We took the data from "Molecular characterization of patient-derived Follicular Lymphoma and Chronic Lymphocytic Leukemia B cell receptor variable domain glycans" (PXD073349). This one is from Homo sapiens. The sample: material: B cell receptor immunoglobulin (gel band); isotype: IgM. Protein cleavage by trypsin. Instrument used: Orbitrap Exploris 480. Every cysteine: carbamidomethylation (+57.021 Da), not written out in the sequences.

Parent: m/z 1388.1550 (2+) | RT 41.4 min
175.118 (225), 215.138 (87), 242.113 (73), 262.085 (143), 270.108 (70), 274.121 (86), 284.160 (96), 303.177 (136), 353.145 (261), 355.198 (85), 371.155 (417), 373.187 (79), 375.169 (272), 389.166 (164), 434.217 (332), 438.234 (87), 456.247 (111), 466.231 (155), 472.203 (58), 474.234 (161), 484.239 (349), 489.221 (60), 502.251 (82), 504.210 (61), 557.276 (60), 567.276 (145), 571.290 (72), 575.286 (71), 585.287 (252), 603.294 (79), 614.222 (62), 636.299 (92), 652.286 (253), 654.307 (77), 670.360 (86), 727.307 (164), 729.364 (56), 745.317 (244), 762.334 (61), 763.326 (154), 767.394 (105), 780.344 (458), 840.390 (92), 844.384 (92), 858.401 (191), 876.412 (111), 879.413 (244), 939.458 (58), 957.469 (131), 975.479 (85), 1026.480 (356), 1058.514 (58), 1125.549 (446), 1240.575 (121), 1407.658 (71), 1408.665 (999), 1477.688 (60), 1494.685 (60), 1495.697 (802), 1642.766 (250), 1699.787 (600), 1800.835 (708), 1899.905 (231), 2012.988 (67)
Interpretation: ESATITCLVTGFSPADVFVQW[Dioxidation]MQR
Match confidence: fairly high, 90%
Modifications: dioxidation on W21 | Molecular formula: C122H187N31O39S2 | Bond coverage: 19 of 23 | Precursor neutral mass: 2774.295 Da | Order not fixed by the main ion series: E1-T4, P14-A15
Peak annotations:
* 175.118 = y(1)+
* 215.138 = int. TI
* 262.085 = int. TC
* 270.108 = b(3)-H2O+
* 274.121 = int. CL
* 303.177 = y(2)+
* 371.155 = b(4)-H2O+
* 373.187 = int. CLV
* 375.169 = int. ITC
* 389.166 = b(4)+
* 434.217 = y(3)+
* 474.234 = int. TCLV
* 484.239 = b(5)-H2O+
* 502.251 = b(5)+
* 585.287 = b(6)-H2O+
* 603.294 = b(6)+
* 652.286 = y(4)+
* 745.317 = b(7)-H2O+
* 763.326 = b(7)+
* 780.344 = y(5)+
* 858.401 = b(8)-H2O+
* 876.412 = b(8)+
* 879.413 = y(6)+
* 957.469 = b(9)-H2O+
* 975.479 = b(9)+
* 1026.480 = y(7)+
* 1058.514 = b(10)-H2O+
* 1125.549 = y(8)+
* 1240.575 = y(9)+
* 1408.665 = y(11)+
* 1477.688 = y(12)-H2O+
* 1495.697 = y(12)+
* 1642.766 = y(13)+
* 1699.787 = y(14)+
* 1800.835 = y(15)+
* 1899.905 = y(16)+
* 2012.988 = y(17)+